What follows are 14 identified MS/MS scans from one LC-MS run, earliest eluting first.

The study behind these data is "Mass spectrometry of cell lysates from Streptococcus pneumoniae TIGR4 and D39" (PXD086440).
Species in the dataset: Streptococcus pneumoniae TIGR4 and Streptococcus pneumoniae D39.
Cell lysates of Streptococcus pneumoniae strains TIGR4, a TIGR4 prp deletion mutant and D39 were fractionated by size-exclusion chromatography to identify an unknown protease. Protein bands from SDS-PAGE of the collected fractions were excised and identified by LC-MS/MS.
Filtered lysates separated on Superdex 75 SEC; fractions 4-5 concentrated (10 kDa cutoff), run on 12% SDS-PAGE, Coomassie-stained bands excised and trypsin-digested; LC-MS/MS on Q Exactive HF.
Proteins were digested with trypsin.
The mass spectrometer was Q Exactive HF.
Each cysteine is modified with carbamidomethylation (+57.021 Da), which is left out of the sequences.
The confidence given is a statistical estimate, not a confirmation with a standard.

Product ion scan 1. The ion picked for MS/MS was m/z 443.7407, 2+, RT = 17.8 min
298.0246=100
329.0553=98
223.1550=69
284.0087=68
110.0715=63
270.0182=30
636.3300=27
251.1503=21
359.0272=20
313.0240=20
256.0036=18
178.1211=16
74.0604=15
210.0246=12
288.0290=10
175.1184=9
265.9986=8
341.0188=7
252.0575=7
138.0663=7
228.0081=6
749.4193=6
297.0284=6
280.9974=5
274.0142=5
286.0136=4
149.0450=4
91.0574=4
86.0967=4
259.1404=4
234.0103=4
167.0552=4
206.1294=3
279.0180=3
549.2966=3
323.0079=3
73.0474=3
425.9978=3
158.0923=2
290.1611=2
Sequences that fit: {"HISTTATR": "99%"}
PTMs: none
Elemental formula: C36H63N13O13
Matched intensity: 32%
Source protein: Protein translocase subunit SecA (secA, Q04J70)
Position in protein: 790-797
Taxon: Streptococcus pneumoniae
Fragment matches: {"y1": 175.1184, "y5": 549.2966, "y6": 636.3300, "y7": 749.4193, "b2": 251.1503, "y1-NH3": 158.0923, "y2-NH3": 259.1404, "a2": 223.1550, "imm T": 74.0604, "imm L/I": 86.0967, "imm H": 110.0715}

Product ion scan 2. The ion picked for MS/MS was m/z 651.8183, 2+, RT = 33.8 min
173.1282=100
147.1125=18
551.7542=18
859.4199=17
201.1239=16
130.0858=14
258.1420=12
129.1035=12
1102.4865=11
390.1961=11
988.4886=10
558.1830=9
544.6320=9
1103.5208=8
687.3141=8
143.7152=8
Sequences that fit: {"SLNESRPENEK": "99%"}
PTMs: none
Elemental formula: C52H87N17O22
Matched intensity: 81%
Source protein: Membrane lipoprotein TmpC (SPD_0739, A0A0H2ZR79)
Position in protein: 242-252
Taxon: Streptococcus pneumoniae
Fragment matches: {"y1": 147.1125, "y3": 390.1961, "y7": 859.4199, "y8": 988.4886, "y9^2": 551.7542, "b2": 201.1239, "y1-H2O": 129.1035, "y1-NH3": 130.0858, "y2-H2O": 258.1420, "a2": 173.1282}

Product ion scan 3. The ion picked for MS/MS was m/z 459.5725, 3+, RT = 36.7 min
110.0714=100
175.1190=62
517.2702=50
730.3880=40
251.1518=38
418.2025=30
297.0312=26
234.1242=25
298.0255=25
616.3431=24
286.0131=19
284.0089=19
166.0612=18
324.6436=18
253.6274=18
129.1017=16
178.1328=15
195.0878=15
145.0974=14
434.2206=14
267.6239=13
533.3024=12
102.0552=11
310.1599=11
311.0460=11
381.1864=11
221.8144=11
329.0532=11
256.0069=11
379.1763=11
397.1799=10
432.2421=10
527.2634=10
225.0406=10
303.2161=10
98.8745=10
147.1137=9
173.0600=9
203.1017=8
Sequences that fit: {"LHGTTHNVVQDR": "99%"}
PTMs: none
Elemental formula: C57H93N21O19
Matched intensity: 51%
Source protein: UDP-N-acetylglucosamine 1-carboxyvinyltransferase 1 (murA1, Q97NQ4)
Position in protein: 225-236
Taxon: Streptococcus pneumoniae
Fragment matches: {"y1": 175.1190, "y3": 418.2025, "y4": 517.2702, "y5": 616.3431, "y6": 730.3880, "y7^2": 434.2206, "b2": 251.1518, "b7^2": 381.1864, "int. HG": 195.0878, "int. TT": 203.1017, "int. HGTT": 397.1799, "imm H": 110.0714}

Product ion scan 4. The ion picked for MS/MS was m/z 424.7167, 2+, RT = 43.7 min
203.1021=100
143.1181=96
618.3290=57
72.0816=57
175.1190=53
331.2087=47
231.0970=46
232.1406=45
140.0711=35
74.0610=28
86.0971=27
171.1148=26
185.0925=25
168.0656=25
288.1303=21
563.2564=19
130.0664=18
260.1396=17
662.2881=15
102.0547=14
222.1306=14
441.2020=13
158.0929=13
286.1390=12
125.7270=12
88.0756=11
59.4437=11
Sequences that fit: {"TETWVGR": "98%"}
PTMs: none
Elemental formula: C37H57N11O12
Matched intensity: 47%
Source protein: Transcriptional regulator, putative (SPD_1741, A0A0H2ZNL9)
Position in protein: 70-76
Taxon: Streptococcus pneumoniae
Fragment matches: {"y1": 175.1190, "y2": 232.1406, "y3": 331.2087, "b2": 231.0970, "y1-NH3": 158.0929, "a1": 74.0610, "a2": 203.1021, "imm V": 72.0816, "imm E": 102.0547}

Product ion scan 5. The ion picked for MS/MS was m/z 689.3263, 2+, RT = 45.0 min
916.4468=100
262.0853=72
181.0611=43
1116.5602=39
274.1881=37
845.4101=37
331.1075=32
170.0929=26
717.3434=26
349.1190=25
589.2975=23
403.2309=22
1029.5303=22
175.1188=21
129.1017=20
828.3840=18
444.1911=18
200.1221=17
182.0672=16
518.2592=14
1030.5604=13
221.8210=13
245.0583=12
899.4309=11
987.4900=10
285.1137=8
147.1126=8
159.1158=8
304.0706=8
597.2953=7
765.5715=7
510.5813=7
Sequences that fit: {"NM[Oxidation]SIAQQADEVR": "99%"}
PTMs: oxidation on M2
Elemental formula: C54H92N18O22S
Matched intensity: 72%
Source protein: Inosine-5'-monophosphate dehydrogenase (guaB, A0A0H2ZNT2)
Position in protein: 77-88
Taxon: Streptococcus pneumoniae
Fragment matches: {"y1": 175.1188, "y2": 274.1881, "y3": 403.2309, "y4": 518.2592, "y5": 589.2975, "y6": 717.3434, "y7": 845.4101, "y8": 916.4468, "y9": 1029.5303, "y10": 1116.5602, "b2": 262.0853, "b3": 349.1190, "y7-NH3": 828.3840, "y8-NH3": 899.4309, "b2-NH3": 245.0583, "b3-H2O": 331.1075, "b4-H2O": 444.1911, "b6-CH4SO": 597.2953}

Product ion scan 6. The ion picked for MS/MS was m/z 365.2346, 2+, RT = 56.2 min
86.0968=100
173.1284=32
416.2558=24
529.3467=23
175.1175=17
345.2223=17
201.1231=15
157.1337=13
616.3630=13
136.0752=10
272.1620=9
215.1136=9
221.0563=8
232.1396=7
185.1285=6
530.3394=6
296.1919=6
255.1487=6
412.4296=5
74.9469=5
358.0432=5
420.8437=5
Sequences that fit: {"LSLAIGR": "99%"}
PTMs: none
Elemental formula: C32H60N10O9
Matched intensity: 79%
Source protein: Transcription termination/antitermination protein NusA (nusA, A0A0H2ZL13)
Position in protein: 328-334
Taxon: Streptococcus pneumoniae
Fragment matches: {"y1": 175.1175, "y2": 232.1396, "y3": 345.2223, "y4": 416.2558, "y5": 529.3467, "b2": 201.1231, "y2-NH3": 215.1136, "b3-H2O": 296.1919, "a2": 173.1284, "int. LA-CO": 157.1337, "int. LA": 185.1285, "imm L/I": 86.0968}

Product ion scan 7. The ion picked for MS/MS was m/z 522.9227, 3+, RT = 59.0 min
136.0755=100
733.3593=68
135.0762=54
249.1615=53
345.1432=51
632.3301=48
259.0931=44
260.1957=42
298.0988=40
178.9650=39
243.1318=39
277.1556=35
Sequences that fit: {"YLEGEEITNEELK": "90%"}
PTMs: none
Elemental formula: C68H107N15O27
Matched intensity: 78%
Source protein: Elongation factor G (fusA, Q04MH7)
Position in protein: 229-241
Taxon: Streptococcus pneumoniae
Fragment matches: {"y2": 260.1957, "y5": 632.3301, "y6": 733.3593, "b2": 277.1556, "a2": 249.1615, "int. LE": 243.1318, "int. EE": 259.0931, "int. TNE": 345.1432, "imm Y": 136.0755}

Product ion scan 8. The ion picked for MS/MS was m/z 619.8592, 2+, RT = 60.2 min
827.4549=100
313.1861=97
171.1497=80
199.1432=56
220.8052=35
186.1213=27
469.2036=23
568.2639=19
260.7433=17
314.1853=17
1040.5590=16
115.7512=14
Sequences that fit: {"VVNVPNAGEVLK": "90%"}
PTMs: none
Elemental formula: C55H95N15O17
Matched intensity: 74%
Source protein: Sugar ABC transporter, sugar-binding protein (rafE, A0A0H2ZPT8)
Position in protein: 67-78
Taxon: Streptococcus pneumoniae
Fragment matches: {"y8": 827.4549, "y10": 1040.5590, "b2": 199.1432, "b3": 313.1861, "a2": 171.1497, "int. PNAGE": 469.2036}

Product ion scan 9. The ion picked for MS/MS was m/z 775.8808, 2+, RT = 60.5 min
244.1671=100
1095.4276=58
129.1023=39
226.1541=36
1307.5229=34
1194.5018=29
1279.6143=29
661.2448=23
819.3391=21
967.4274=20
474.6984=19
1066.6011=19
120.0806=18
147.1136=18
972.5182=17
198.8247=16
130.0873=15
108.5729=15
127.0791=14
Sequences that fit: {"RMEEDGTFEVLPK": "90%"}
PTMs: none
Elemental formula: C67H107N17O23S
Matched intensity: 66%
Source protein: Small ribosomal subunit protein uS2 (rpsB, Q04HW3)
Position in protein: 119-131
Taxon: Streptococcus pneumoniae
Fragment matches: {"y1": 147.1136, "y2": 244.1671, "b7": 819.3391, "b9": 1095.4276, "b10": 1194.5018, "y1-H2O": 129.1023, "y1-NH3": 130.0873, "y2-H2O": 226.1541, "b8-H2O^2": 474.6984, "imm F": 120.0806}

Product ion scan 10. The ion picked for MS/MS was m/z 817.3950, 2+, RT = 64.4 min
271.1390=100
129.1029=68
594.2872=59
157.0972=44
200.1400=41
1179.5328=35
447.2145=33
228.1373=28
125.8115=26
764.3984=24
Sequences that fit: {"GVNLADGQDGLFNADK": "90%"}
PTMs: none
Elemental formula: C69H108N20O26
Matched intensity: 79%
Source protein: Oligopeptide-binding protein AmiA (amiA, P18791)
Position in protein: 400-415
Taxon: Streptococcus pneumoniae
Fragment matches: {"y4": 447.2145, "y5": 594.2872, "y7": 764.3984, "y11": 1179.5328, "b2": 157.0972, "b3": 271.1390, "a2": 129.1029}

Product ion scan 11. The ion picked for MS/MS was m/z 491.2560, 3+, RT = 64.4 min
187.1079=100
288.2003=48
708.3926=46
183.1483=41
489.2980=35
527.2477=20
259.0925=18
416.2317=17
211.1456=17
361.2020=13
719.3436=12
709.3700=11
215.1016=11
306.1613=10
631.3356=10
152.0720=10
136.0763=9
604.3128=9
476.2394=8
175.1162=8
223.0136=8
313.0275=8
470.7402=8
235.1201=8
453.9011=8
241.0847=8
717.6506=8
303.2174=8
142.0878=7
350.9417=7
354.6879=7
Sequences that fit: {"IPLSNDLDDWRK": "90%"}
PTMs: none
Elemental formula: C65H102N18O21
Matched intensity: 26%
Source protein: Ribonucleoside-diphosphate reductase subunit beta (nrdF, A0A0H2ZQ78)
Position in protein: 35-46
Taxon: Streptococcus pneumoniae
Fragment matches: {"y2": 303.2174, "y3": 489.2980, "y4": 604.3128, "y5": 719.3436, "b2": 211.1456, "a2": 183.1483, "int. PLSND": 527.2477}

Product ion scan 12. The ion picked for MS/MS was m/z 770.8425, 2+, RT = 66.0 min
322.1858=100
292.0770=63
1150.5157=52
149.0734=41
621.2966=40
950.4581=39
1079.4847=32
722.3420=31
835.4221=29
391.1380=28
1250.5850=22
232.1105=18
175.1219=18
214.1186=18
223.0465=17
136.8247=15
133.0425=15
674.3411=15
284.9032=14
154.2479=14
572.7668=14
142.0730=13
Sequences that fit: {"MCVAEDITPSDFR": "99%"}
PTMs: only the fixed ones
Elemental formula: C64H101N17O23S2
Matched intensity: 65%
Source protein: Riboflavin biosynthesis protein RibBA (ribB, A0A0H2ZMP2)
Position in protein: 109-121
Taxon: Streptococcus pneumoniae
Fragment matches: {"y1": 175.1219, "y2": 322.1858, "y5": 621.2966, "y6": 722.3420, "y7": 835.4221, "y8": 950.4581, "y9": 1079.4847, "y10": 1150.5157, "b2": 292.0770, "imm C(cam)": 133.0425}

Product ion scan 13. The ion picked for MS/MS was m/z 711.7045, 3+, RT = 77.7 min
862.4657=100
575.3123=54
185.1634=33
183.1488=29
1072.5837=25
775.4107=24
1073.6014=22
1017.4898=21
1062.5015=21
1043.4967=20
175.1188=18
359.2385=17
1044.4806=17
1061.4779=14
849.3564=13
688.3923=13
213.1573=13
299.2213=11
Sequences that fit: {"LVYNGHEFTPISSLSEAIR": "90%"}
PTMs: none
Elemental formula: C96H149N25O30
Matched intensity: 67%
Source protein: Aminotransferase (aspC, A0A0H2ZNI6)
Position in protein: 209-227
Taxon: Streptococcus pneumoniae
Fragment matches: {"y1": 175.1188, "y3": 359.2385, "y5": 575.3123, "y6": 688.3923, "y8": 862.4657, "y10": 1072.5837, "b2": 213.1573, "b9-H2O": 1043.4967, "b9-NH3": 1044.4806, "a2": 185.1634}

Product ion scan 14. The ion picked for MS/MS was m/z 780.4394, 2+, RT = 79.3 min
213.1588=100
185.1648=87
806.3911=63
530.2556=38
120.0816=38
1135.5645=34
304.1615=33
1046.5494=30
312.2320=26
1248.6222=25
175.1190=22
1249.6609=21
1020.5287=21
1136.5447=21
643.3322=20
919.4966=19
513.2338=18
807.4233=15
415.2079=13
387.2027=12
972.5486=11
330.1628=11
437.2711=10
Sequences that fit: {"LVVLDTIYLPEER": "99%"}
PTMs: none
Elemental formula: C72H118N16O22
Matched intensity: 75%
Source protein: Ribose-phosphate pyrophosphokinase 1 (prs1, P65239)
Position in protein: 273-285
Taxon: Streptococcus pneumoniae
Fragment matches: {"y1": 175.1190, "y2": 304.1615, "y4": 530.2556, "y5": 643.3322, "y6": 806.3911, "y7": 919.4966, "y8": 1020.5287, "y9": 1135.5645, "y10": 1248.6222, "b2": 213.1588, "b3": 312.2320, "y4-NH3": 513.2338, "a2": 185.1648, "int. LDT": 330.1628}